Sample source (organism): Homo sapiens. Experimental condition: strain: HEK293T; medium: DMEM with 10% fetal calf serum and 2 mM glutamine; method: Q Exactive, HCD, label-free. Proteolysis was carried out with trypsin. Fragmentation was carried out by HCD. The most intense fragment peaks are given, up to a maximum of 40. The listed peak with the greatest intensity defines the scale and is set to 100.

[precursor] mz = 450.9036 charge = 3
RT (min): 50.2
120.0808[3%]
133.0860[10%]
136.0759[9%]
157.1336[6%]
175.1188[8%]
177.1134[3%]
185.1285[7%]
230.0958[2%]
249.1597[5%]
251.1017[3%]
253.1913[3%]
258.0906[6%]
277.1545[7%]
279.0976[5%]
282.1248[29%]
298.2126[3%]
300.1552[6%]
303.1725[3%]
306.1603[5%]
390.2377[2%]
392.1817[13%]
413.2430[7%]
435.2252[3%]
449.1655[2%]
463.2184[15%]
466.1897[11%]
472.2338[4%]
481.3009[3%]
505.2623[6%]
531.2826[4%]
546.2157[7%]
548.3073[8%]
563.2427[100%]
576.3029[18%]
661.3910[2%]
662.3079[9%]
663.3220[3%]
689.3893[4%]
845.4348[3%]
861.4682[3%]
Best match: LALDYIVPC(cam)MR (firm)
Elemental formula: C60H99N15O16S2
Monoisotopic mass: 1349.6836 Da
Precursor mass error: +4.0 ppm
Bond coverage: 9 of 10
Observed mass: 1349.689 Da
Order not shown by the fragments: L1-A2
Fragment ions: 563.2427 (y4); 282.1248 (y4++); 576.3029 (b5); 463.2184 (ALDY internal); 392.1817 (LDY internal); 466.1897 (y3); 662.3079 (y5); 136.0759 (Imm-Y); 548.3073 (a5); 175.1188 (y1); 413.2430 (b4); 277.1545 (YI internal); 546.2157 (y4-NH3); 185.1285 (b2); 258.0906 (PC(cam) internal); 300.1552 (ALD internal); 157.1336 (a2); 505.2623 (LDYI internal); 279.0976 (DY internal); 306.1603 (y2); 249.1597 (YI-CO internal); 689.3893 (b6); 298.2126 (b3); 251.1017 (DY-CO internal); 230.0958 (PC(cam)-CO internal); 449.1655 (y3-NH3); 661.3910 (a6)